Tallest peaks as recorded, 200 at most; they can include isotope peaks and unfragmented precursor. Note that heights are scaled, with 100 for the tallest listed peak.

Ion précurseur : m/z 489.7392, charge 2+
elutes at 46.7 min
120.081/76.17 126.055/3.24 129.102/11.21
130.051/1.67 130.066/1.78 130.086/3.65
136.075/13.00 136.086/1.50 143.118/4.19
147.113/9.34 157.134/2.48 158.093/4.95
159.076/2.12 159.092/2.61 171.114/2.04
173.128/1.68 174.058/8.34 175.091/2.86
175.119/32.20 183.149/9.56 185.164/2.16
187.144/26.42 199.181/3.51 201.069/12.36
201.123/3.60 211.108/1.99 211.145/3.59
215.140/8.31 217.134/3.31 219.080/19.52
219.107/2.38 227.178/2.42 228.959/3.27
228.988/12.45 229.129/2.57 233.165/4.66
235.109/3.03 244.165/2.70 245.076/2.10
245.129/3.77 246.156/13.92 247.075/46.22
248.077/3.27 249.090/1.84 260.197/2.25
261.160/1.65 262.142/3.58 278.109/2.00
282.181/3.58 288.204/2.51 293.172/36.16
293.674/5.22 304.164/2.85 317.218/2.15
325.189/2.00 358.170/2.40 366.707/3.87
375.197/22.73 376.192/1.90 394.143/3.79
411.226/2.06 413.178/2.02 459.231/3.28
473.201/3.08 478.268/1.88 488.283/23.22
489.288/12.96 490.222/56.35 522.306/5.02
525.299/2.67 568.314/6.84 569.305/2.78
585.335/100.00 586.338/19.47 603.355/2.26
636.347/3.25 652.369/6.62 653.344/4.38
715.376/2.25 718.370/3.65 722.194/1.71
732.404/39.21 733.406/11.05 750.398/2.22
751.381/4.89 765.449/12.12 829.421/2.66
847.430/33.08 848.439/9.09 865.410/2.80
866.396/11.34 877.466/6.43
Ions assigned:
175.119 y1 +R
304.164 y2 +E
375.197 y3 +A
585.335 y5 +PL
293.172 y5++
732.404 y6 +F
366.707 y6++
847.430 y7 +D
247.075 b2 +MD
394.143 b3 +F
158.093 y1-NH3
358.170 y3-NH3
568.314 y5-NH3
715.376 y6-NH3
829.421 y7-H2O
219.080 a2
183.149 internal PL-CO
211.145 internal PL
217.134 internal FP-CO
245.129 internal FP
282.181 internal PLA
411.226 internal PLAE
120.081 F immonium
248.077 b2 13C
293.674 y5++ 13C
586.338 y5 13C
733.406 y6 13C
848.439 y7 13C
Assignment: MDFPLAER
Match confidence: 99%
Calculated mass: 977.4641 Da
Precursor error: -0.2 ppm
Share of listed intensity explained: 58%
Bonds covered: 6 of 7
Order not shown by the fragments: P4-L5

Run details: Experimental condition: organism: Metallosphaera javensis; material: whole cells; treatment: none (host monoculture). The protease here was trypsin. The peptide ions were fragmented by HCD; the mass spectrometer was Orbitrap Exploris 480.